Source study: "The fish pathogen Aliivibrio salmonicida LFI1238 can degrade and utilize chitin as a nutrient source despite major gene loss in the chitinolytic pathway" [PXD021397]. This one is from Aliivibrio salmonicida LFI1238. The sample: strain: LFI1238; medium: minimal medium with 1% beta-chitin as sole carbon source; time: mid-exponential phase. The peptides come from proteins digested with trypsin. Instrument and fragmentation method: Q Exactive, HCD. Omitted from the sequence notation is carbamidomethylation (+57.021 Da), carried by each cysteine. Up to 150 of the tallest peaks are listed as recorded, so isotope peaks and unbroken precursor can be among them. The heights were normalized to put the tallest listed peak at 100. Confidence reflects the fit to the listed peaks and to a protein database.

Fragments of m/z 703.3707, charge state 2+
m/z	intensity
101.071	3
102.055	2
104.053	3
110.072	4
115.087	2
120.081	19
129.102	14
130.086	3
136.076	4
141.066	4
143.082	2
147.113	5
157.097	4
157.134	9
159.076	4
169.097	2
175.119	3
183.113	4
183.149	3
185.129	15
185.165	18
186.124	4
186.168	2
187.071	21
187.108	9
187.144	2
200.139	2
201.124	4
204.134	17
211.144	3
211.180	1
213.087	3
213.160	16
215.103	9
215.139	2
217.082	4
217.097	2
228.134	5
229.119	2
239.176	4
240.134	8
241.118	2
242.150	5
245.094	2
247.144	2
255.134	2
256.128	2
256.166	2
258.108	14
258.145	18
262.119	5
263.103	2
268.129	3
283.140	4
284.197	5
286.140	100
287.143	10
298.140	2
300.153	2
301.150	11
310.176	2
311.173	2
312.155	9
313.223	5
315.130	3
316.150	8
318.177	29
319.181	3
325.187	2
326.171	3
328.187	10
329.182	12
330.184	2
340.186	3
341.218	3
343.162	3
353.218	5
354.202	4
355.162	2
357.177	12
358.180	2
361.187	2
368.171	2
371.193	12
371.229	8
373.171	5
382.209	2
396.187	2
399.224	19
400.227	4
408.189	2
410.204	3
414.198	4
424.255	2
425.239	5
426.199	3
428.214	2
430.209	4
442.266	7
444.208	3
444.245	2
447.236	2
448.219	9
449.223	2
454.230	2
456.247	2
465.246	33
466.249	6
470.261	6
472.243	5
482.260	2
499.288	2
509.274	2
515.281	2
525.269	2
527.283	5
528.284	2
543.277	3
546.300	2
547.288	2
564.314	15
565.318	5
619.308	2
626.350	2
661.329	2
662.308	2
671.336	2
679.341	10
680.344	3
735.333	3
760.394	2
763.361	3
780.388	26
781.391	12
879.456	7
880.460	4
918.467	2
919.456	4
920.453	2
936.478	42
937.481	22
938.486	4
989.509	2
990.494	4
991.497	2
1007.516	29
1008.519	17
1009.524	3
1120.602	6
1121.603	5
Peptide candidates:
  ADVLAGVTDVFNGK (99%)
Modified residues: none
Chemical formula: C62H100N16O21
Calculated mass: 1404.7249 Da
Precursor error: +1.4 ppm
Backbone bonds with an ion: 12 of 13
From protein: Peptidyl-prolyl cis-trans isomerase (fkpA, B6EPR0)
Protein positions: 85-98
Species: Aliivibrio salmonicida
Marked peaks: 120.08 [immonium F]; 129.10 [y1-H2O]; 130.09 [y1-NH3]; 147.11 [y1]; 157.10 [int(GV)]; 157.13 [int(LA-CO)]; 159.08 [a2]; 183.11 [int(VT-H2O)]; 185.13 [int(LA)]; 185.17 [int(VL-CO)]; 186.12 [y2-H2O]; 186.17 [int(VL-CO) iso1]; 187.07 [b2]; 187.11 [y2-NH3]; 201.12 [int(VT)]; 204.13 [y2]; 213.16 [int(VL)]; 215.10 [int(DV)]; 217.08 [int(TD)]; 228.13 [int(AGV)]; 242.15 [int(LAG)]; 247.14 [int(VF)]; 258.15 [a3]; 262.12 [int(FN)]; 268.13 [b3-H2O]; 284.20 [int(VLA)]; 286.14 [b3]; 287.14 [b3 iso1]; 298.14 [int(VTD-H2O)]; 301.15 [y3-NH3]; 316.15 [int(VTD)]; 318.18 [y3]; 319.18 [y3 iso1]; 328.19 [int(DVL)]; 329.18 [int(AGVT)]; 330.18 [int(AGVT) iso1]; 341.22 [int(VLAG)]; 361.19 [int(VFN)]; 371.23 [a4]; 373.17 [int(GVTD)]; 399.22 [b4]; 400.23 [b4 iso1]; 442.27 [a5]; 447.24 [y4-H2O]; 448.22 [y4-NH3]; 449.22 [y4-NH3 iso1]; 465.25 [y4]; 466.25 [y4 iso1]; 470.26 [b5]; 499.29 [a6]; 509.27 [b6-H2O]; 527.28 [b6]; 528.28 [b6 iso1]; 547.29 [y5-NH3]; 564.31 [y5]; 565.32 [y5 iso1]; 626.35 [b7]; 661.33 [y6-H2O]; 662.31 [y6-NH3]; 679.34 [y6]; 680.34 [y6 iso1]; 763.36 [y7-NH3]; 780.39 [y7]; 781.39 [y7 iso1]; 879.46 [y8]; 880.46 [y8 iso1]; 918.47 [y9-H2O]; 919.46 [y9-NH3]; 920.45 [y9-NH3 iso1]; 936.48 [y9]; 937.48 [y9 iso1]; 938.49 [y9 iso2]; 989.51 [y10-H2O]; 990.49 [y10-NH3]; 991.50 [y10-NH3 iso1]; 1007.52 [y10]; 1008.52 [y10 iso1]; 1009.52 [y10 iso2]; 1120.60 [y11]; 1121.60 [y11 iso1]